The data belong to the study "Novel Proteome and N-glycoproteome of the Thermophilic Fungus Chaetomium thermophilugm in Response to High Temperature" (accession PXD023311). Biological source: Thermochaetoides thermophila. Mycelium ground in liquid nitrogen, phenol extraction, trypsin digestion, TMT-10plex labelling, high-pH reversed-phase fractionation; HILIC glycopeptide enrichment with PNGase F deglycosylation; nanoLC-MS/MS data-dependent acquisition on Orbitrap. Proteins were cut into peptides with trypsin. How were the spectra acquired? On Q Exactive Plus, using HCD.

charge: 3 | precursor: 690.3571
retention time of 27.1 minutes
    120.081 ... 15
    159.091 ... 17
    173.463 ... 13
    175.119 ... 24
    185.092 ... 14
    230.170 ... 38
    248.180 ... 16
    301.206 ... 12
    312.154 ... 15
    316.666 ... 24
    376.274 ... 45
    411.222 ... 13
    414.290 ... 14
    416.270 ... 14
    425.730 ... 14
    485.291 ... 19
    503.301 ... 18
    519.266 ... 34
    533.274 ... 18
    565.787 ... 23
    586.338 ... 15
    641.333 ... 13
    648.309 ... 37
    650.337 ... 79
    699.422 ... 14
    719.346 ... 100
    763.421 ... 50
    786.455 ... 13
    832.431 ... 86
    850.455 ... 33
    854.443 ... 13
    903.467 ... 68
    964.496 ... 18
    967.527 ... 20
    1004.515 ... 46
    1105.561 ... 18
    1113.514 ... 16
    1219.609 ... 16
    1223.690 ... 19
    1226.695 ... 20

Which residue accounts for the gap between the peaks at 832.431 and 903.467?
The observed gap, 71.036, agrees with the residue mass of alanine (A), 71.037.

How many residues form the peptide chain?
17 residues.

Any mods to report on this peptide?
Yes. The peptide carries the following: a TMT 6/10/11-plex tag on the N-terminus and oxidation on M4.

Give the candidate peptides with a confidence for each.
[TMT6plex]-SVSM[Oxidation]LSNTTAIAEAWSR
How sure: very high

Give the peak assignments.
175.119: y1 | 519.266: y4 | 648.309: y5 | 719.346: y6 | 832.431: y7 | 903.467: y8 | 1004.515: y9 | 1105.561: y10 | 1219.609: y11 | 416.270: b2 | 503.301: b3 | 650.337: b4 | 763.421: b5 | 850.455: b6 | 964.496: b7 | 485.291: b3-H2O | 586.338: b4-CH4SO | 699.422: b5-CH4SO | 786.455: b6-CH4SO | 159.091: imm. W | 230.170: whole tag

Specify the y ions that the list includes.
y1, y4, y5, y6, y7, y8, y9, y10 and y11.

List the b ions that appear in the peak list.
b2, b3, b4, b5, b6 and b7.